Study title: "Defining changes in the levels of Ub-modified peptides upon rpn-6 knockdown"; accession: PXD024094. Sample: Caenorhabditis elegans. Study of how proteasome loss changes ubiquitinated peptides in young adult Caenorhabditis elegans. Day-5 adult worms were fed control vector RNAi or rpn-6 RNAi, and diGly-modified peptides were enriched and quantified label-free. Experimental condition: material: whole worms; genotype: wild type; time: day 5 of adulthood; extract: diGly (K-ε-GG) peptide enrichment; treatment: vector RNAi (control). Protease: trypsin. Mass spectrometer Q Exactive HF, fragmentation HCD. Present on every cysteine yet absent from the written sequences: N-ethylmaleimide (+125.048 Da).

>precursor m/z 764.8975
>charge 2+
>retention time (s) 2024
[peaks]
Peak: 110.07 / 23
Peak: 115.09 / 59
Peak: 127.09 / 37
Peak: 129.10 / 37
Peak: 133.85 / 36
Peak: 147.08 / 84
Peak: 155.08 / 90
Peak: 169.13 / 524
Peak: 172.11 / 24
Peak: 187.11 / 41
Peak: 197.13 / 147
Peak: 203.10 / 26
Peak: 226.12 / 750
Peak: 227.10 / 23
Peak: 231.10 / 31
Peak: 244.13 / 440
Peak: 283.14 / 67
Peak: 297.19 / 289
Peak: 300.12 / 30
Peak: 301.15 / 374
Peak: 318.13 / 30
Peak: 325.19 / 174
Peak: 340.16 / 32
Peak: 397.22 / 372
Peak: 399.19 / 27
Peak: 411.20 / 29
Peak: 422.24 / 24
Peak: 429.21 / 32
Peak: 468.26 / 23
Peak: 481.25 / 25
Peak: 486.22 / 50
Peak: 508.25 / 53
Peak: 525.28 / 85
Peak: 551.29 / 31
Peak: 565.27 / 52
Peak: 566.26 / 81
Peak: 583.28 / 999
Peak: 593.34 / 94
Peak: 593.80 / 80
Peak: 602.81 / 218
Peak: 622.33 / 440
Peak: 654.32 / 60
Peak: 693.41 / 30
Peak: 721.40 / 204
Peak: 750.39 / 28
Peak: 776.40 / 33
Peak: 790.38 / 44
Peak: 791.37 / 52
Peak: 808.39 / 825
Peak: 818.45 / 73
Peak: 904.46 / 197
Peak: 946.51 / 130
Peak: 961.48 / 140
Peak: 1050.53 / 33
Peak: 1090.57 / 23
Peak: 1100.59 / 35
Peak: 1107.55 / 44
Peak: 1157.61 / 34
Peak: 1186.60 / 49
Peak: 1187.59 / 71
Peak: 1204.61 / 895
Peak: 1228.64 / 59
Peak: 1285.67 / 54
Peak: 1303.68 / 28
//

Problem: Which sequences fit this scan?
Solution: GAPVPGK(gg)PGAPGQGPQ (0.99)

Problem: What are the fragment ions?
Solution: 127.09 = int PG-CO | 147.08 = y1 | 155.08 = int PG | 169.13 = int PV-CO | 197.13 = int PV | 226.12 = b3 | 227.10 = y2-NH3 | 244.13 = y2 | 283.14 = y3-H2O | 297.19 = a4 | 301.15 = y3 | 325.19 = b4 | 340.16 = int PGQG | 397.22 = int PGK(gg) | 411.20 = y4-H2O | 422.24 = b5 | 429.21 = y4 | 468.26 = int K(gg)PGA | 508.25 = int PGAPGQ | 551.29 = int PGK(gg)PG | 566.26 = y6-NH3 | 583.28 = y6 | 593.34 = int PVPGK(gg) | 602.81 = y12^2 | 622.33 = int PGK(gg)PGA | 654.32 = y7 | 693.41 = a7 | 721.40 = b7 | 791.37 = y9-NH3 | 808.39 = y9 | 818.45 = b8 | 946.51 = b10 | 1050.53 = y10 | 1100.59 = b12 | 1107.55 = y11 | 1187.59 = y12-NH3 | 1204.61 = y12 | 1228.64 = b13 | 1285.67 = b14 | 1303.68 = y13

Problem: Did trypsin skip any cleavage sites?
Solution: No missed sites.

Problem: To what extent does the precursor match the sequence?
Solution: The expected m/z is 764.8970, making the error +0.7 ppm.